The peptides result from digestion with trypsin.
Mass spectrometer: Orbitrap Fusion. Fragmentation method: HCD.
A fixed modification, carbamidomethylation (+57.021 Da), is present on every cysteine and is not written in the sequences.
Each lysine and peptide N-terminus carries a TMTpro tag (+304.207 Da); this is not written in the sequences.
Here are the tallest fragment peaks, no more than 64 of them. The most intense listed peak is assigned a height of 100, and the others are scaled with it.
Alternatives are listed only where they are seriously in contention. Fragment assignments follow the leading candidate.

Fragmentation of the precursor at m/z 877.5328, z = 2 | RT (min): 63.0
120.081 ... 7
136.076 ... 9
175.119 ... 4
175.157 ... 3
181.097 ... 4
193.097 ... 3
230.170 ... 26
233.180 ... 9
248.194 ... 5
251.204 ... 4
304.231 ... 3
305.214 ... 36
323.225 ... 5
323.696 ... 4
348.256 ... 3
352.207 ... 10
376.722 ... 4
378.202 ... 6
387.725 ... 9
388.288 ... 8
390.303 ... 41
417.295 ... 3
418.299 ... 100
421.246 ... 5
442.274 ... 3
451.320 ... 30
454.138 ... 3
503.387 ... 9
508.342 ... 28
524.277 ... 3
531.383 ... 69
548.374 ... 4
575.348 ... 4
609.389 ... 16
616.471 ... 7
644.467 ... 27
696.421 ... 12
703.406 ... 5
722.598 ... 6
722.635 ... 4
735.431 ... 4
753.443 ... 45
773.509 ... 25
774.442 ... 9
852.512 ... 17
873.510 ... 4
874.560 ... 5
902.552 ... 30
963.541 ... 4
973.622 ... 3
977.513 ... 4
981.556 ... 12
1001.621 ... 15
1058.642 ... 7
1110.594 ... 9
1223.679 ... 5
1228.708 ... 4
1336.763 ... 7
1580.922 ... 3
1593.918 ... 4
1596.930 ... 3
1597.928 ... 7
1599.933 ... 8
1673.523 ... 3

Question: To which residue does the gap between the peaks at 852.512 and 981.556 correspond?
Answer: Gap: 129.044 | Match: glutamate (E) | Residue mass: 129.043

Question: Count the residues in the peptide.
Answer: 11 amino acid residues.

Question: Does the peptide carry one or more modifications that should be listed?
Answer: Nope.

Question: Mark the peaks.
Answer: 451.320 -> y1+, 508.342 -> y2+, 609.389 -> y3+, 696.421 -> y4+, 753.443 -> y5+, 852.512 -> y6+, 981.556 -> y7+, 1110.594 -> y8+, 1223.679 -> y9+, 1336.763 -> y10+, 418.299 -> b1+, 531.383 -> b2+, 644.467 -> b3+, 773.509 -> b4+, 902.552 -> b5+, 1001.621 -> b6+, 1058.642 -> b7+, 735.431 -> y5-H2O+, 963.541 -> y7-H2O+, 1228.708 -> b9-H2O+, 390.303 -> a1+, 503.387 -> a2+, 616.471 -> a3+, 874.560 -> a5+, 973.622 -> a6+, 305.214 -> whole tag

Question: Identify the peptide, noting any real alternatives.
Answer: LLLEEVGSTGK
Probability: 0.99
Other possibilities: nothing close

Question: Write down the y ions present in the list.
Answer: y1, y2, y3, y4, y5, y6, y7, y8, y9 and y10.

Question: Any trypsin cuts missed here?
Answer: Count: 0.

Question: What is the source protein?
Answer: Double zinc ribbon and ankyrin repeat-containing protein 1 (Dzank1, D4A039), residues 634 to 644.

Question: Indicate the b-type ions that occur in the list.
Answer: b1, b2, b3, b4, b5, b6 and b7.